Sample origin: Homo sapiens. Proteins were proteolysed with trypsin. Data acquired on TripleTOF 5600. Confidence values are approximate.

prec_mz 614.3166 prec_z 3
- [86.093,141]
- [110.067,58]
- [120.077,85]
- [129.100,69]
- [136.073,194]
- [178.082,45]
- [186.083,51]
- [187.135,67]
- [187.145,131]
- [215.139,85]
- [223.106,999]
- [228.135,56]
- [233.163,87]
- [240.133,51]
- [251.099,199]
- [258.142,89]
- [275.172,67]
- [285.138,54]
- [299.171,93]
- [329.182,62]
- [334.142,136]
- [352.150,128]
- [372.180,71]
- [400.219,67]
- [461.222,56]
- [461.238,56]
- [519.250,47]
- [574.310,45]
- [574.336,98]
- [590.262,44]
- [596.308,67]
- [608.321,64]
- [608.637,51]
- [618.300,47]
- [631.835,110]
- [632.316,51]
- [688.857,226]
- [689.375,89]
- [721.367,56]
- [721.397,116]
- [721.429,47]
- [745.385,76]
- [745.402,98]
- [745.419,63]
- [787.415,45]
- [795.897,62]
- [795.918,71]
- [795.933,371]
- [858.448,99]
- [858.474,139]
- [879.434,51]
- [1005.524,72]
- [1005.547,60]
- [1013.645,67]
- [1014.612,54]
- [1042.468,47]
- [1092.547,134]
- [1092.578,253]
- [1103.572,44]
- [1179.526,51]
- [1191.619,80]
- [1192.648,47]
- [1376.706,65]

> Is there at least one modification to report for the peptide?
None.

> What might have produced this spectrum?
1) SYTLNAVSFHFLGEQK (very high, 99%)

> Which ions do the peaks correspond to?
a2: 223.106
y12^2+: 688.857
b2: 251.099
Y immonium: 136.073
b3-18: 334.142
y9: 1092.547
internal TL-28: 187.145
b3: 352.150
y6: 721.397
y11^2+: 631.835
y7: 858.448
y13^2+: 745.402
internal LNA: 299.171
y2-17: 258.142
internal TL: 215.139
y10: 1191.619
y8: 1005.524
y14^2+: 795.918
internal TLNA: 400.219
y2: 275.172
y10^2+: 596.308
y12: 1376.706
internal TLN: 329.182
internal LN: 228.135
y4: 461.238
internal FH: 285.138
b6-18: 632.316
prec-17^3+: 608.637
y5: 574.310
y14-17^2+: 787.415

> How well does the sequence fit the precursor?
By calculation the m/z is 614.3125, which means an error of +6.7 ppm.

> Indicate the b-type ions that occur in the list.
b2 and b3.